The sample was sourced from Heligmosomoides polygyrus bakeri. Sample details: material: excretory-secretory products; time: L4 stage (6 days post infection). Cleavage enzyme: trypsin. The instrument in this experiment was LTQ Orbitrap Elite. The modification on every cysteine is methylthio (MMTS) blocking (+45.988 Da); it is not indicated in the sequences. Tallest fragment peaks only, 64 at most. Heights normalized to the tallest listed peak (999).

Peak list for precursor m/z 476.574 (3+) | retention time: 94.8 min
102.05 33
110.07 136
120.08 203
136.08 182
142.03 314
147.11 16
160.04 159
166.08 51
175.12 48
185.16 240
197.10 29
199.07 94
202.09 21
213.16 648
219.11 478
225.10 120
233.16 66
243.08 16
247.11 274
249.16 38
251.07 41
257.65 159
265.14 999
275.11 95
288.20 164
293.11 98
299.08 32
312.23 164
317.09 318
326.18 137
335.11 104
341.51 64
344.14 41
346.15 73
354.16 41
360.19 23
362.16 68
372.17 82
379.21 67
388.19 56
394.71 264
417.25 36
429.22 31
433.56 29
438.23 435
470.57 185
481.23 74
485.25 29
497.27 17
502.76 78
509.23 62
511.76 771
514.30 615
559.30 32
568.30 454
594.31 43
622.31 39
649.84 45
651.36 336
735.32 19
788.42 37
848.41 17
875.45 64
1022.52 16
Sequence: EYLFSHHPELR
Confidence in the match: confident, 99%
Lower-ranked matches: none close
Modified residues: none
Elemental formula: C66H94N18O18
Calculated mass: 1426.6993 Da
Explained intensity: 54%
Backbone bonds with an ion: 10 of 10
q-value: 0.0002
Specificity: one end was not made by the enzyme
Residues whose order the peaks leave open: none
Peak assignments:
102.05 33 a(1)
110.07 136 imm(H)
120.08 203 imm(F)
136.08 182 imm(Y)
142.03 314 none
147.11 16 none
160.04 159 none
166.08 51 none
175.12 48 y(1)
185.16 240 none
197.10 29 internal SH-CO
199.07 94 none
202.09 21 none
213.16 648 none
219.11 478 none
225.10 120 internal SH
233.16 66 none
243.08 16 none
247.11 274 none
249.16 38 none
251.07 41 none
257.65 159 y(4)++
265.14 999 none
275.11 95 none
288.20 164 y(2)
293.11 98 b(2)
299.08 32 none
312.23 164 none
317.09 318 none
326.18 137 y(5)++
335.11 104 none
341.51 64 y(8)+++
344.14 41 internal SHH-H2O
346.15 73 none
354.16 41 internal FSH-H2O
360.19 23 none
362.16 68 internal SHH
372.17 82 internal FSH
379.21 67 y(9)+++
388.19 56 b(3)-H2O
394.71 264 y(6)++
417.25 36 y(3)
429.22 31 y(7)-H2O++
433.56 29 y(10)+++
438.23 435 y(7)++
470.57 185 parent-H2O+++
481.23 74 none
485.25 29 internal LFSH
497.27 17 y(4)-NH3
502.76 78 y(8)-H2O++
509.23 62 internal FSHH
511.76 771 y(8)++
514.30 615 y(4)
559.30 32 y(9)-H2O++
568.30 454 y(9)++
594.31 43 none
622.31 39 none
649.84 45 y(10)++
651.36 336 y(5)
735.32 19 none
788.42 37 y(6)
848.41 17 none
875.45 64 y(7)
1022.52 16 y(8)